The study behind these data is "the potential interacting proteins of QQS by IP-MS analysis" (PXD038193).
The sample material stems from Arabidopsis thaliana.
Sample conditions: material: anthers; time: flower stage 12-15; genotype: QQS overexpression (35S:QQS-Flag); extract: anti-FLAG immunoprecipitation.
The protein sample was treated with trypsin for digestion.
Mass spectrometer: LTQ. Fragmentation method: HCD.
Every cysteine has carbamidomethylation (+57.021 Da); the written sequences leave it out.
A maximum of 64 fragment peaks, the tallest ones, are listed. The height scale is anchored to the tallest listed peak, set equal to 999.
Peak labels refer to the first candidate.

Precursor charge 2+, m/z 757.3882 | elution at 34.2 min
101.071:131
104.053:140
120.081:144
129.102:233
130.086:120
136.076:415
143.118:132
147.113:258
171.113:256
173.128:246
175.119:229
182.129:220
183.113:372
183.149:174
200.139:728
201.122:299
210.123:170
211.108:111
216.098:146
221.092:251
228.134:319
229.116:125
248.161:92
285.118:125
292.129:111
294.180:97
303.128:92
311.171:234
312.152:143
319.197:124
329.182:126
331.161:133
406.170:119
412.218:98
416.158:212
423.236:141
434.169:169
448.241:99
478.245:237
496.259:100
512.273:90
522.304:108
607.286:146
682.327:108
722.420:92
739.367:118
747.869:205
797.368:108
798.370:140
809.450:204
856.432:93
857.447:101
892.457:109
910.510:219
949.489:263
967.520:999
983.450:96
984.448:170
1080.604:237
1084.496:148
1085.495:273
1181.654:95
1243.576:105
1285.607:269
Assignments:
175.119 → y1 +R
423.236 → y3 +FT
522.304 → y4 +V
722.420 → y6 +TV
809.450 → y7 +S
967.520 → y9 +GT
1080.604 → y10 +L
1181.654 → y11 +T
434.169 → b4
416.158 → b4-H2O
285.118 → int(SNT-H2O)
303.128 → int(SNT)
311.171 → int(NTL-H2O)
329.182 → int(NTL)
104.053 → M immonium
120.081 → F immonium
Possible sequences:
1) MSNTLGTSTVVFTR, 99%
Chemical formula: C64H108N18O22S
Error: +0.8 ppm
Intensity explained: 28%
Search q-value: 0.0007
Peptide ends: one end was not made by the enzyme
Residues the ladder does not order: M1-N3, G6-T7, T9-V10, F12-T13